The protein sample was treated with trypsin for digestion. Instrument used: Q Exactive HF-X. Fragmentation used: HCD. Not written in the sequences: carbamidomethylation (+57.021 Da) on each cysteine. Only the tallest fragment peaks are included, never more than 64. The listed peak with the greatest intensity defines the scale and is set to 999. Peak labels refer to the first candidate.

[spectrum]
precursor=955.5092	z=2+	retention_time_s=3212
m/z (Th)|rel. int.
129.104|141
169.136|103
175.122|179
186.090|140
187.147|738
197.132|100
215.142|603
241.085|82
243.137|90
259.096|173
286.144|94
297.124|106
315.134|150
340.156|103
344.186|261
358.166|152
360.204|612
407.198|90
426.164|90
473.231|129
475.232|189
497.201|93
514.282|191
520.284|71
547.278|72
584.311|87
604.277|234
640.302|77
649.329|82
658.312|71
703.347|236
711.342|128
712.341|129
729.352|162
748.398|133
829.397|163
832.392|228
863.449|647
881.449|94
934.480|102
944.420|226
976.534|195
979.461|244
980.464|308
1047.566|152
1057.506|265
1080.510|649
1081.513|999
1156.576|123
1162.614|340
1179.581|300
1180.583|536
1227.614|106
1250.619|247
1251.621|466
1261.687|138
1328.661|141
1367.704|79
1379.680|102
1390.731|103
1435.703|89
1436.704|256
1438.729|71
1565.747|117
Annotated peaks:
mz,ion
175.122,y1 +R
863.449,y7
976.534,y8 +I
1162.614,y9 +W
1261.687,y10 +V
1390.731,y11 +E
407.198,b3 +KYD
520.284,b4 +I
649.329,b5 +E
748.398,b6 +V
934.480,b7 +W
1047.566,b8 +I
Candidate sequences:
1) KYDIEVWIPSQNVYR	almost certain
Elemental formula: C89H132N22O25
Share of listed intensity explained: 16%
Backbone bonds with an ion: 7 of 14
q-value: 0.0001
Source protein: Serine--tRNA ligase (serS, A0A1D2L135)
Protein's organism: Brochothrix thermosphacta
Order taken from the database: K1-D3, P9-Y14
Looks chimeric with: TLEEGQAVTFEVEDGQR [z=2] - b2 215.142, b3 344.186, y3 360.204, b4 473.231, y4 475.232, y5 604.277, b6 658.312, y6 703.347, b7 729.352, y7 832.392, y8 979.461, y9 1080.510, y10 1179.581, y11 1250.619, y13 1435.703